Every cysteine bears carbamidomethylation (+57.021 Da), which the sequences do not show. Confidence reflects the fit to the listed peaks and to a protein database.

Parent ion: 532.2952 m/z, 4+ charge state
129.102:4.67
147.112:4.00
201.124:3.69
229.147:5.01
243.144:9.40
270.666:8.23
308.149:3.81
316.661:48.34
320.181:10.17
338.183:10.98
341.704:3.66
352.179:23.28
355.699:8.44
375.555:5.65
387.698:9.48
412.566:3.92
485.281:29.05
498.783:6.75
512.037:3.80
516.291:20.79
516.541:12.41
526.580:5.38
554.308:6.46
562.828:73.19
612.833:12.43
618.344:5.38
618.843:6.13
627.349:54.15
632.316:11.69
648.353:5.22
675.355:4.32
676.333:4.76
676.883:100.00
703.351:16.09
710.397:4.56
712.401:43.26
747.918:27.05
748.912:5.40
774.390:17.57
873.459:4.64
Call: IRSQM(+15.99)AAVEPERTPLQRK (confidence 0.90)
Chemical formula: C89H156N30O28S | Theoretical neutral mass: 2125.1426 Da | Intensity explained: 83% | Bond coverage: 7 of 17 | From protein: Sarcoplasmic/endoplasmic reticulum calcium ATPase 3 (ATP2A3, Q93084) | Observed mass: 2125.152 Da | Residues whose order the peaks leave open: I1-Q4, P10-R17
Fragment matches: {"y1": 147.112, "y9++": 562.828, "y9+++": 375.555, "y10++": 627.349, "y11++": 676.883, "y12++": 712.401, "y13++": 747.918, "b4": 485.281, "b4++": 243.144, "b5": 632.316, "b5++": 316.661, "b6": 703.351, "b6++": 352.179, "b7": 774.390, "b7++": 387.698, "b8": 873.459, "y1-H2O": 129.102, "y10-H2O++": 618.344, "b5-NH3++": 308.149, "a6": 675.355, "parent-CH4SO++++": 516.291, "parent-CH4SO++++ iso1": 516.541, "y10-H2O++ iso1": 618.843}

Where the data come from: Sample: Homo sapiens. The protease here was trypsin. Fragmentation | HCD.